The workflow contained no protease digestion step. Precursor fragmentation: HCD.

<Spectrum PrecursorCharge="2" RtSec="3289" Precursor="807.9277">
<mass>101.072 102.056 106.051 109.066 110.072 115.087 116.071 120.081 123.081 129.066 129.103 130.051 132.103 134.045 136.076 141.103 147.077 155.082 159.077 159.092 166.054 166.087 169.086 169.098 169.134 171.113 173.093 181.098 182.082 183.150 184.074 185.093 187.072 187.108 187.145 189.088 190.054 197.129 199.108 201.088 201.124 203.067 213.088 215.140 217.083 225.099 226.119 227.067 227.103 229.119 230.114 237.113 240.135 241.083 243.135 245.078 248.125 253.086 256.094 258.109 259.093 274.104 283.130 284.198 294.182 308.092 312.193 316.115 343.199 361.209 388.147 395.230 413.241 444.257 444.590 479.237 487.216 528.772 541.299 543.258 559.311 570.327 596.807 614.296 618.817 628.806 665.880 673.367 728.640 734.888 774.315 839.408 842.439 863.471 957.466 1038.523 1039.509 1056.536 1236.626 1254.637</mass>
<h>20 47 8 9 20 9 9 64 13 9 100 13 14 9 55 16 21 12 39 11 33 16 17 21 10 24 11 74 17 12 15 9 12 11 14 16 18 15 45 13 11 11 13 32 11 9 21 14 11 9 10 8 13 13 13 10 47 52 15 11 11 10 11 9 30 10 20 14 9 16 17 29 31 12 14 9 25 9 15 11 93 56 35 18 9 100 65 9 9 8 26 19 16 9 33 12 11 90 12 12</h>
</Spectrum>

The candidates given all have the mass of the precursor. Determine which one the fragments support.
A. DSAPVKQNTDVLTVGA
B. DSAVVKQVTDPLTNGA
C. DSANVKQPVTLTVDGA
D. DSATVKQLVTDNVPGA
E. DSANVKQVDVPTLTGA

E = DSANVKQVDVPTLTGA.

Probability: 99%
Interpreted peaks:
mz,ion
559.311,y6
1056.536,b10
248.125,y3
957.466,b9
413.241,int. PTLT
294.182,int. PTL-H2O
487.216,b5
147.077,y2
312.193,int. PTL
101.072,Imm-Q
388.147,b4
361.209,y4
842.439,b8
256.094,b3-H2O
541.299,y6-H2O
1236.626,b12-H2O
1254.637,b12
1038.523,b10-H2O
1039.509,b10-NH3
203.067,b2
230.114,y3-H2O
274.104,b3
343.199,y4-H2O
618.817,b12-H2O++
129.066,y2-H2O
479.237,b9++
528.772,b10++
734.888,b14++